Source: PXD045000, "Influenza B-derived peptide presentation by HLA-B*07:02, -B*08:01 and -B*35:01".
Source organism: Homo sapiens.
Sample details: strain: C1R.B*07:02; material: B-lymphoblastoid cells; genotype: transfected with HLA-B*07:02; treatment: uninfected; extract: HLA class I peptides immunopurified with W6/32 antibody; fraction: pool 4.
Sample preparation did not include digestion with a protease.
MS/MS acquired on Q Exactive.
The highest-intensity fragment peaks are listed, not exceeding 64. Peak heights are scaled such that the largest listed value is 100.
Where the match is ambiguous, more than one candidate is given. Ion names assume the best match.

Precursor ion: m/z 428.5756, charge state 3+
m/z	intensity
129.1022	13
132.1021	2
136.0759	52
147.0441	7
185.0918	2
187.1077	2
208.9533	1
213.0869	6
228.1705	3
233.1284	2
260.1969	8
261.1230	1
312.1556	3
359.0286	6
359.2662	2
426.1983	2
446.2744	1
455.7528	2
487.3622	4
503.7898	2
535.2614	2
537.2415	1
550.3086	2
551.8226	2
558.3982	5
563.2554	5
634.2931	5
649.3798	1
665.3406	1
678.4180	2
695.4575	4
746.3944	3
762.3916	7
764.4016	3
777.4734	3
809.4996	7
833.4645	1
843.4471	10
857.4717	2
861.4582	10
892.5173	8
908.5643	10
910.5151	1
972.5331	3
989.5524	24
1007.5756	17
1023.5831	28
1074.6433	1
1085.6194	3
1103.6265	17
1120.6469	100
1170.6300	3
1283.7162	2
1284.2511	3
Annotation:
- 132.1021: y_1
- 136.0759: imm. Y
- 185.0918: int. PD-CO
- 213.0869: int. PD
- 228.1705: int. KV
- 233.1284: a_2
- 260.1969: y_2
- 261.1230: b_2
- 312.1556: int. PDV
- 359.2662: y_3
- 426.1983: int. PDVN
- 446.2744: y_8-NH3(2+)
- 487.3622: y_4
- 503.7898: y_9-NH3(2+)
- 551.8226: y_10-H2O(2+)
- 558.3982: y_5
- 563.2554: int. PDVNH
- 634.2931: int. PDVNHA
- 695.4575: y_6
- 809.4996: y_7
- 908.5643: y_8
- 1103.6265: y_10-NH3
- 1120.6469: y_10
- 1283.7162: p
Best hit: YPDVNHAKVKL [99%]
Modified residues: none | Elemental formula: C59H94N16O16 | Calculated monoisotopic mass: 1282.7034 Da | Share of listed intensity explained: 59% | Bonds covered: 10 of 10 | Measured neutral mass: 1282.705 Da